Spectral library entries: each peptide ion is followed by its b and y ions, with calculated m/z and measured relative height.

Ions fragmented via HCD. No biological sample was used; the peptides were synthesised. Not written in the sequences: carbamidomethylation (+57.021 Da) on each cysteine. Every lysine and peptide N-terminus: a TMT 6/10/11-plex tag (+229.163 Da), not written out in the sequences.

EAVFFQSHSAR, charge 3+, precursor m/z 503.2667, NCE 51
175.119  220 <y_1>
235.627  20 <y_4^2>
246.156  50 <y_2>
333.188  130 <y_3>
359.213  649 <b_1>
430.250  999 <b_2>
470.247  60 <y_4>
529.318  490 <b_3>
557.279  80 <y_5>
676.387  90 <b_4>
685.338  20 <y_6>
832.406  10 <y_7>

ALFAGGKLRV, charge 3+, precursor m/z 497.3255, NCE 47
118.086  20 <y_1>
274.187  50 <y_2>
301.207  779 <b_1>
387.271  40 <y_3>
414.291  999 <b_2>
429.790  30 <y_6^2>
538.843  150 <y_8^2>
552.352  160 <b_7^2>
561.360  529 <b_3>
595.385  80 <y_9^2>
608.895  90 <b_8^2>
632.397  140 <b_4>
689.418  100 <b_5>
746.440  80 <b_6>
858.572  100 <y_6>
929.609  110 <y_7>
1076.678  170 <y_8>

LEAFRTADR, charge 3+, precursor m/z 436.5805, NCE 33
175.119  849 <y_1>
231.619  30 <y_4^2>
290.146  50 <y_2>
309.670  30 <y_5^2>
343.254  130 <b_1>
361.183  170 <y_3>
383.204  30 <y_6^2>
418.722  500 <y_7^2>
423.755  190 <b_5^2>
462.231  420 <y_4>
472.297  440 <b_2>
474.279  50 <b_6^2>
483.244  90 <y_8^2>
509.798  110 <b_7^2>
543.334  470 <b_3>
567.311  999 <b_8^2>
690.402  90 <b_4>

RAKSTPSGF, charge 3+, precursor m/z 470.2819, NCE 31
166.086  959 <y_1>
193.639  90 <b_1^2>
223.108  559 <y_2>
310.140  90 <y_3>
386.271  40 <b_1>
407.193  539 <y_4>
407.787  110 <b_3^2>
451.303  70 <b_4^2>
501.827  370 <b_5^2>
593.869  639 <b_7^2>
622.380  999 <b_8^2>
1023.567  70 <y_8>

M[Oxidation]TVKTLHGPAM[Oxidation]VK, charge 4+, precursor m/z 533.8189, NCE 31
311.693  30 <y_3^2>
347.212  10 <y_4^2>
376.276  240 <y_1>
395.738  210 <y_5^2>
424.249  300 <y_6^2>
429.262  50 <b_7^3>
448.269  130 <b_8^3>
467.793  10 <b_4^2>
475.344  220 <y_2>
480.620  40 <b_9^3>
492.779  40 <y_7^2>
504.299  160 <b_10^3>
518.317  999 <b_5^2>
519.318  10 <y_10^3>
552.341  40 <y_11^3>
553.310  100 <b_11^3>
574.859  170 <b_6^2>
586.023  10 <y_12^3>
586.333  30 <b_12^3>
622.380  120 <y_3>
643.389  340 <b_7^2>
671.899  160 <b_8^2>
693.417  80 <y_4>
790.469  30 <y_5>
847.491  30 <y_6>